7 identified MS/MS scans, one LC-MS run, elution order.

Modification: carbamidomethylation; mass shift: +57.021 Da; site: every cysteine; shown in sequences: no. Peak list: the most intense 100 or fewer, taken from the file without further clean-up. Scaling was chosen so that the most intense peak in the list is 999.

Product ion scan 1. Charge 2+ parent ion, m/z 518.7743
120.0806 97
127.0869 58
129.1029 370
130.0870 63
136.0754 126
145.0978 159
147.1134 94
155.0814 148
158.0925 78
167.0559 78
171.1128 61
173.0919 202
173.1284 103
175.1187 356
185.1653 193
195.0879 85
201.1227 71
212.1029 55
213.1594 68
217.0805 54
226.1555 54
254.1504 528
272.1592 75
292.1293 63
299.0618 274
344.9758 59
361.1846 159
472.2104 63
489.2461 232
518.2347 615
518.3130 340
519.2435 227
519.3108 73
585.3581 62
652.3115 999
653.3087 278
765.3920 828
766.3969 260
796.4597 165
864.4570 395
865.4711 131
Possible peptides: {"ATVLYQGQ[Deamidated]R": "98%"}
Molecular formula: C45H73N13O15 | Calculated mass: 1035.5349 Da | Error: -0.8 ppm | Species: Rattus norvegicus | Precursor neutral mass: 1035.534 Da
Peak labels: 175.1187 y1, 361.1846 y3, 489.2461 y4, 652.3115 y5, 765.3920 y6, 864.4570 y7, 173.0919 b2, 272.1592 b3, 158.0925 y1-17, 472.2104 y4-17, 155.0814 b2-18, 254.1504 b3-18, 145.0978 a2, 173.1284 TV-28 internal, 185.1653 VL-28 internal, 201.1227 TV internal, 213.1594 VL internal, 292.1293 YQ internal, 136.0754 Imm-Y, 653.3087 y5 13C, 766.3969 y6 13C

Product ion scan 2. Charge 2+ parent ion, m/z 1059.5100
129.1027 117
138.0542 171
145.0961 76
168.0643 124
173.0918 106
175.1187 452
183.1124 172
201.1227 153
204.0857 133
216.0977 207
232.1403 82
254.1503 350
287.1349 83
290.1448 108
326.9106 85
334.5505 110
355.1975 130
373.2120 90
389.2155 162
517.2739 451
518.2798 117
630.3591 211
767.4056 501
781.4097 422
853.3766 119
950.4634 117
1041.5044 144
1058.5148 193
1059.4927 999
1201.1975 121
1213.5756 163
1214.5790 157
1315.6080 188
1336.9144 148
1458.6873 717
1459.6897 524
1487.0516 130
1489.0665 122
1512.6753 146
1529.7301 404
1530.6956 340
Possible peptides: {"VTATNTAGSTSCQAHLQVDR isolated at M+1": "98%"}
Molecular formula: C84H141N29O33S | Calculated mass: 2115.9967 Da | Species: Rattus norvegicus | Precursor neutral mass: 2117.005 Da (M+1 peak)
Peak labels: 175.1187 y1, 290.1448 y2, 389.2155 y3, 517.2739 y4, 630.3591 y5, 767.4056 y6, 1213.5756 y10, 1458.6873 y13, 1529.7301 y14, 201.1227 b2, 373.2120 b4, 1512.6753 y14-17, 183.1124 b2-18, 254.1503 b3-18, 355.1975 b4-18, 145.0961 TA-28 internal, 173.0918 TA internal, 216.0977 TN internal, 287.1349 ATN internal, 518.2798 y4 13C, 1214.5790 y10 13C, 1459.6897 y13 13C

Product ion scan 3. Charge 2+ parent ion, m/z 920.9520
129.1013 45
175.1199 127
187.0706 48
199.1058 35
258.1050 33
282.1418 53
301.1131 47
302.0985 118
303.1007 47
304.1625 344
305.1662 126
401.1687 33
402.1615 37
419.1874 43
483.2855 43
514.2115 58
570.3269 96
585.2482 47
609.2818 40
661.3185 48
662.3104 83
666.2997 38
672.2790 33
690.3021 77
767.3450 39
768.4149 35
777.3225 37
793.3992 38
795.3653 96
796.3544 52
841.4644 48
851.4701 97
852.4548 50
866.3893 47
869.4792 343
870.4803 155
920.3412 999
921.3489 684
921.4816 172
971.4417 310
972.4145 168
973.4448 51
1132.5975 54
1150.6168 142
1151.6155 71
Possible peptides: {"KPASVSPTTPPSPTEGEAS isolated at M+1": "90%"}
Molecular formula: C78H126N20O31 | Calculated mass: 1838.8898 Da | Species: Rattus norvegicus | Precursor neutral mass: 1839.889 Da (M+1 peak)
Peak labels: 690.3021 y7, 777.3225 y8, 971.4417 y10, 483.2855 b5, 570.3269 b6, 768.4149 b8, 869.4792 b9, 1150.6168 b12, 672.2790 y7-18, 851.4701 b9-18, 852.4548 b9-17, 1132.5975 b12-18, 187.0706 EG internal, 870.4803 b9 13C, 1151.6155 b12 13C

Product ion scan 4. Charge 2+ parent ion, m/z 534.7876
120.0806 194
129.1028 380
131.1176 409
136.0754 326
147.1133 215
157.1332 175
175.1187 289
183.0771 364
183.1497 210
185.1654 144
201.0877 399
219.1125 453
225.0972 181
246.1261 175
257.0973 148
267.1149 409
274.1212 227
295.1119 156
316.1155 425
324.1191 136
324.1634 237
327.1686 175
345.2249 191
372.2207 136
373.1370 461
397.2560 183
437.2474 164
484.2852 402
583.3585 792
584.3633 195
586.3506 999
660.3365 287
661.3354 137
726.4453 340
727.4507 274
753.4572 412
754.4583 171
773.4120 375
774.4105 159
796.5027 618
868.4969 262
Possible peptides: {"[Formyl]-TADGIVSHLK": "90%"}
Molecular formula: C46H77N13O16 | Calculated mass: 1067.5611 Da | Error: -0.4 ppm | Species: Rattus norvegicus | Precursor neutral mass: 1067.561 Da
Peak labels: 147.1133 y1, 397.2560 y3, 484.2852 y4, 583.3585 y5, 753.4572 y7, 868.4969 y8, 201.0877 b2, 316.1155 b3, 373.1370 b4, 129.1028 y1-18, 183.0771 b2-18, 584.3633 y5 13C, 754.4583 y7 13C

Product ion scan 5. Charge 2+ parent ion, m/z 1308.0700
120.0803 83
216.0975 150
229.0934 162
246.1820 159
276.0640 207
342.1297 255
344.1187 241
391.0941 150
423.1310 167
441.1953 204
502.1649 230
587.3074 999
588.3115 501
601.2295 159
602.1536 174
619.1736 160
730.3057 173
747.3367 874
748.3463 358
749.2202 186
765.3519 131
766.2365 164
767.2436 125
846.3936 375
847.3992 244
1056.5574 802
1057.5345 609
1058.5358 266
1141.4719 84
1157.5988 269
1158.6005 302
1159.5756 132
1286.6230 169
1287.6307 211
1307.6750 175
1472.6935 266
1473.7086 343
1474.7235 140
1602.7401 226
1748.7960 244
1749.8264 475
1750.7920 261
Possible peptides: {"NNDCDFVFEWETPIVCPDEVK isolated at M+2": "99%"}
Molecular formula: C115H165N27O39S2 | Calculated mass: 2612.1199 Da | Species: Rattus norvegicus | Precursor neutral mass: 2614.125 Da (M+2 peak)
Peak labels: 246.1820 y2, 587.3074 y5, 747.3367 y6, 846.3936 y7, 1056.5574 y9, 1157.5988 y10, 1286.6230 y11, 1472.6935 y12, 1748.7960 y14, 229.0934 b2, 344.1187 b3, 619.1736 b5, 766.2365 b6, 730.3057 y6-17, 602.1536 b5-17, 749.2202 b6-17, 276.0640 DC internal, 342.1297 PDE internal, 423.1310 CDF internal, 441.1953 PDEV internal, 120.0803 Imm-F, 588.3115 y5 13C, 748.3463 y6 13C, 767.2436 b6 13C, 847.3992 y7 13C, 1158.6005 y10 13C, 1287.6307 y11 13C, 1473.7086 y12 13C, 1474.7235 y12 13C2

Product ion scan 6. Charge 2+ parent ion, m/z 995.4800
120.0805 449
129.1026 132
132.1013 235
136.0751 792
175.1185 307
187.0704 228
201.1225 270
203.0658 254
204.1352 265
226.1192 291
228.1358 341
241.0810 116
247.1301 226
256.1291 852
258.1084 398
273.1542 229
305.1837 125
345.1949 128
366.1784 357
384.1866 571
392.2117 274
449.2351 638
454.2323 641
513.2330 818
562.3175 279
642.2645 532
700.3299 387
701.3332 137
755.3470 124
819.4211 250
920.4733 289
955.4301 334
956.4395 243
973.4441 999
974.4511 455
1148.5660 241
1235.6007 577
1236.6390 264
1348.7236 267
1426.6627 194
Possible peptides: {"[Formyl]-NLQEEISDLTEQLGSTGK": "90%"}
Molecular formula: C82H136N22O35 | Calculated mass: 1988.9538 Da | Error: -4.2 ppm | Precursor neutral mass: 1988.945 Da
Peak labels: 204.1352 y2, 305.1837 y3, 392.2117 y4, 449.2351 y5, 562.3175 y6, 819.4211 y8, 920.4733 y9, 1148.5660 y11, 1235.6007 y12, 256.1291 b2, 384.1866 b3, 513.2330 b4, 642.2645 b5, 755.3470 b6, 129.1026 y1-18, 366.1784 b3-18, 228.1358 a2, 201.1225 IS internal, 203.0658 SD internal, 258.1084 QE internal

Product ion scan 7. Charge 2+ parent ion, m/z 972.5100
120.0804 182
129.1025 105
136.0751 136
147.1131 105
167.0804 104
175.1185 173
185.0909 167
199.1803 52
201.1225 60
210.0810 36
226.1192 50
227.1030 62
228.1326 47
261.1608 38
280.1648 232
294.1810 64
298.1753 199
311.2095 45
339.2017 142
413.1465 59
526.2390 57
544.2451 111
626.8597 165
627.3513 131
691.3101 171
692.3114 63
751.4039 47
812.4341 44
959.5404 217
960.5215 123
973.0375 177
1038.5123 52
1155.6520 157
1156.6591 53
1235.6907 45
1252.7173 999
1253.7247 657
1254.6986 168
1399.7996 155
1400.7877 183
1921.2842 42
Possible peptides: {"MDPSLFPPVPLFSGVPSR isolated at M+1": "90%"}
Molecular formula: C91H139N21O24S | Calculated mass: 1942.0023 Da | Species: Rattus norvegicus | Precursor neutral mass: 1943.005 Da (M+1 peak)
Peak labels: 175.1185 y1, 959.5404 y9, 1155.6520 y11, 1252.7173 y12, 626.8597 y12^2+, 1399.7996 y13, 544.2451 b5, 691.3101 b6, 1235.6907 y12-17, 413.1465 b4-18, 526.2390 b5-18, 167.0804 PS-18 internal, 185.0909 PS internal, 201.1225 SL internal, 261.1608 LF internal, 280.1648 PSL-18 internal, 294.1810 PPV internal, 298.1753 PSL internal, 120.0804 Imm-F, 692.3114 b6 13C, 1156.6591 y11 13C, 1253.7247 y12 13C

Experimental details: This sample is of Rattus norvegicus origin. Cell lysates run briefly into SDS-PAGE, in-gel reduction, alkylation and trypsin digestion; nanoLC on 50 cm C18 column with 2 h gradient, Q Exactive label-free DDA. Sample details: material: neonatal cardiomyocyte and sympathetic neuron co-culture cells; treatment: co-culture with sympathetic stellate neurons. Digestion enzyme: trypsin. For these measurements the instrument was Q Exactive.